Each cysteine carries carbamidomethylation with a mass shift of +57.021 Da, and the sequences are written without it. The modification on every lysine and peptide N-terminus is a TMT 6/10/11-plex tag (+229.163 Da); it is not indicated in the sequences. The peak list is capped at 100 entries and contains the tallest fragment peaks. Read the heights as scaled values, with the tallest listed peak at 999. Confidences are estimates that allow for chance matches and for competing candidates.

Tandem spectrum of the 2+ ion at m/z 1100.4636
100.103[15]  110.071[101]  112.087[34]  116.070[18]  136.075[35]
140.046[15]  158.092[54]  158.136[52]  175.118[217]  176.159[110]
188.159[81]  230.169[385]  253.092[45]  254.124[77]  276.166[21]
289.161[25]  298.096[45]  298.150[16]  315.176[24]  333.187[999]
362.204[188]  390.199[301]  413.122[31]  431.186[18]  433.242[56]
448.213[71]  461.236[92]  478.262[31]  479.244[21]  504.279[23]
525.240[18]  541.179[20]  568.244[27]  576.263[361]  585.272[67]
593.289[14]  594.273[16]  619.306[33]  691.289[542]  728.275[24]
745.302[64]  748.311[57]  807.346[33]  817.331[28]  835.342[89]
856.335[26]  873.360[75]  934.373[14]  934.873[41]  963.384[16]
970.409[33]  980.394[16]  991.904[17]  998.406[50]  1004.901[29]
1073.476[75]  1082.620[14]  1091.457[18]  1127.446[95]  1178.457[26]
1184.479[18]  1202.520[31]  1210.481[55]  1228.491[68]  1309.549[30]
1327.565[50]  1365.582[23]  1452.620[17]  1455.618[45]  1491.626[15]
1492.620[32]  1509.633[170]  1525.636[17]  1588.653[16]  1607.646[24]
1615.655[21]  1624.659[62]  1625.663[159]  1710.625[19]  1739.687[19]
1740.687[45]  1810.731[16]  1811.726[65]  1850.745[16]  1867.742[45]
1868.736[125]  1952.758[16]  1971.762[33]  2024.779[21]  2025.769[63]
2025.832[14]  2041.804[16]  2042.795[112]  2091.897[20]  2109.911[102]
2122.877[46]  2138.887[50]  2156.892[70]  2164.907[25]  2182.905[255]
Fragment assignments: y1 +R 175.118, y2 +T 276.166, y3 +G 333.187, y4 +D 448.213, y5 +H 585.272, y6 +C 745.302, y7 +Q 873.360, y9 +TV 1073.476, y10 +E 1202.520, y11 +Y 1365.582, y12 +S 1452.620, y13 +G 1509.633, y14 +D 1624.659, y15 +D 1739.687, y16 +A 1810.731, b1 +C 390.199, b2 +A 461.236, b3 +D 576.263, b4 +D 691.289, b5 +G 748.311, b6 +S 835.342, b7 +Y 998.406, b8 +E 1127.446, b9 +T 1228.491, b10 +V 1327.565, b11 +Q 1455.618, b12 +C 1615.655, b14 +HD 1867.742, b14^2 934.373, y1-17 158.092, y3-18 315.176, y4-17 431.186, y5-17 568.244, y6-17 728.275, y7-17 856.335, y13-18 1491.626, y13-17 1492.620, y14-17 1607.646, b6-18 817.331, b7-18 980.394, b9-18 1210.481, b10-18 1309.549, b16-17^2 1004.901, a1 362.204, a2 433.242, a6 807.346, a7 970.409, precursor-18^2 1091.457, internal-HD 253.092, internal-CH 298.096, internal-CHD 413.122, internal-QCHD 541.179, Imm-H 110.071, Imm-R-17 112.087, Imm-Y 136.075, tag ion 230.169
Proposed peptides:
* CADDGSYETVQCHDGTR [99%]
Modifications: only the fixed ones
Chemical formula: C84[13C]4H135N26[15N]O35S2
Bonds covered: 16 of 16
Neutral mass: 2198.913 Da
Residues the ladder does not order: none

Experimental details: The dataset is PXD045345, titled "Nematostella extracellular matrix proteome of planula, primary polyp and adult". This one is from Nematostella vectensis. Experimental condition: material: decellularized mesoglea (extracellular matrix). Proteolytic enzyme: trypsin. Tandem mass spectra were obtained on Q Exactive.